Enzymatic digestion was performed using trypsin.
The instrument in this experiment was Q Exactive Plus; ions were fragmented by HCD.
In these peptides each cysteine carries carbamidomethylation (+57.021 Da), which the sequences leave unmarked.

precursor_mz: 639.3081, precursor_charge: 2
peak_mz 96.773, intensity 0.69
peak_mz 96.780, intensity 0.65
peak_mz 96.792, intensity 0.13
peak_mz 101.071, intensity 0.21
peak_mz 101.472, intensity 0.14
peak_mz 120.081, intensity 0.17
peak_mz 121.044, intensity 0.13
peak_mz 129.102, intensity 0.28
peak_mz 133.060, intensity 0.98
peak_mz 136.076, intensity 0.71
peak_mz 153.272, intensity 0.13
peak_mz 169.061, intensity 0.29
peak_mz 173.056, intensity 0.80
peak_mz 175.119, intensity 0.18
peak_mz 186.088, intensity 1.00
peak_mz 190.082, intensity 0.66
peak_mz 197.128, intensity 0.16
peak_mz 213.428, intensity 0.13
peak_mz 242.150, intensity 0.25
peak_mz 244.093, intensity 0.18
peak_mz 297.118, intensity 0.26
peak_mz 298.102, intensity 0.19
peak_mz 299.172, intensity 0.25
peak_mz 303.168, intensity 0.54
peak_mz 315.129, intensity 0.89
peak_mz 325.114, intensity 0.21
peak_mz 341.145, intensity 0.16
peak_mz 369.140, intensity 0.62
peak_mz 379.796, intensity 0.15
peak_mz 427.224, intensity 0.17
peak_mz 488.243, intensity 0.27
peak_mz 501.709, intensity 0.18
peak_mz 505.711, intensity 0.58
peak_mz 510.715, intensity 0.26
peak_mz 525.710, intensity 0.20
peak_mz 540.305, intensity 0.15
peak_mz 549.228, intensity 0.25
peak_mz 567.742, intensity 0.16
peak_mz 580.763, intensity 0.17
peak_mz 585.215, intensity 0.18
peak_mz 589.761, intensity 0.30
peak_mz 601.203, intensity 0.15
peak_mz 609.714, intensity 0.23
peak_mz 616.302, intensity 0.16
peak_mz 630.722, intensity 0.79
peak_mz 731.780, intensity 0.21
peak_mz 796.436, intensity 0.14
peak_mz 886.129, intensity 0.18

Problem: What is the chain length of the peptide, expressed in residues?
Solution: Length: 12 residues.

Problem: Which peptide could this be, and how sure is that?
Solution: ANEAYLQGQLGN
Estimated confidence: 0.99
Other candidates: nothing close

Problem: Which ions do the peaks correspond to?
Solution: 133.060 y(1)+ | 190.082 y(2)+ | 303.168 y(3)+ | 488.243 y(5)+ | 616.302 y(6)+ | 186.088 b(2)+ | 315.129 b(3)+ | 549.228 b(5)+ | 173.056 y(2)-NH3+ | 169.061 b(2)-NH3+ | 297.118 b(3)-H2O+ | 298.102 b(3)-NH3+ | 369.140 b(4)-NH3+ | 242.150 LQ internal | 244.093 NE internal | 299.172 LQG internal | 101.071 imm Q | 136.076 imm Y

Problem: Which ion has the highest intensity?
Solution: At m/z 186.088: b(2)+, corresponding to the first 2 residues (AN), charge 1+.

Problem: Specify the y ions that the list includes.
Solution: y1, y2, y3, y5 and y6.

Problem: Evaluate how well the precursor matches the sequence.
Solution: Calculation gives m/z 639.3097, hence an error of -2.4 ppm.

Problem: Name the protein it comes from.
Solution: Fructose-bisphosphate aldolase class 2 (fbaA, P0AB72, Escherichia coli), residues 306 to 317.